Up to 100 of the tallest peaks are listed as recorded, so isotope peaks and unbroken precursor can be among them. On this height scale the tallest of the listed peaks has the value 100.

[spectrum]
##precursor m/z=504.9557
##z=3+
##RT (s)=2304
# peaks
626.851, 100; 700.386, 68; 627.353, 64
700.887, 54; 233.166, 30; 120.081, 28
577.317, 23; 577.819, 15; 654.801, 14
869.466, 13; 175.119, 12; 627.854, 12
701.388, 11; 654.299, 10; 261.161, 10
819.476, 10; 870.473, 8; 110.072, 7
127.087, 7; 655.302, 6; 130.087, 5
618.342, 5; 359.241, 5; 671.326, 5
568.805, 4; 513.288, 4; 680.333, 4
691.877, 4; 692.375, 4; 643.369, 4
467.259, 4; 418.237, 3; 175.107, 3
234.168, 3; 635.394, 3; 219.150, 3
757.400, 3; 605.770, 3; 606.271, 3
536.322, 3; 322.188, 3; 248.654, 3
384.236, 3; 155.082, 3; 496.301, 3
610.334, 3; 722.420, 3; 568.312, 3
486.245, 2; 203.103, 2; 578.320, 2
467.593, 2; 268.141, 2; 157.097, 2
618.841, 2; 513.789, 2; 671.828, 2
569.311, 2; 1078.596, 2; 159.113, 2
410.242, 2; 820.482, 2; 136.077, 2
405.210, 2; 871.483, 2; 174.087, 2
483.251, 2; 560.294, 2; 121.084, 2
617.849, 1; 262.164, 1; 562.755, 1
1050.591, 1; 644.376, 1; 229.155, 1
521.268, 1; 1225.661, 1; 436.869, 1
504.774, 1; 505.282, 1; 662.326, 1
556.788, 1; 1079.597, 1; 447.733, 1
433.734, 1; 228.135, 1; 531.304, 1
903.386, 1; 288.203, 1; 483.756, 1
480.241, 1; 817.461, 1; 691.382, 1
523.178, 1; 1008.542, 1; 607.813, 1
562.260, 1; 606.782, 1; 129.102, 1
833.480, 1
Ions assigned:
175.119: y1
288.203: y2
359.241: y3
496.301: y4
248.654: y4 2+
643.369: y5
322.188: y5 2+
869.466: y7
513.288: y8 2+
577.317: y9 2+
626.851: y10 2+
418.237: y10 3+
700.386: y11 2+
467.259: y11 3+
261.161: b2
1225.661: b10
1008.542: y8-NH3
568.312: y9-H2O 2+
617.849: y10-H2O 2+
618.342: y10-NH3 2+
691.382: y11-H2O 2+
691.877: y11-NH3 2+
568.805: b9-H2O 2+
233.166: a2
228.135: internal-VQ
384.236: internal-VQR
531.304: internal-FVQR
110.072: H immonium
120.081: F immonium
121.084: F immonium iso1
234.168: a2 iso1
262.164: b2 iso1
467.593: y11 3+ iso1
513.789: y8 2+ iso1
569.311: b9-H2O 2+ iso1
577.819: y9 2+ iso1
578.320: y9 2+ iso2
618.841: y10-NH3 2+ iso1
627.353: y10 2+ iso1
627.854: y10 2+ iso2
644.376: y5 iso1
692.375: y11-NH3 2+ iso1
700.887: y11 2+ iso1
701.388: y11 2+ iso2
870.473: y7 iso1
871.483: y7 iso2
Sequences that fit: {"LFVQRPEFHALR": "99%"}
Calculated monoisotopic mass: 1511.8361 Da | From protein: Aminoacylase-1 (ACY1, Q03154) | Residues: 157-168 | Observed mass: 1511.845 Da

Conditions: Sample organism: Homo sapiens. MS/MS fragmentation: HCD.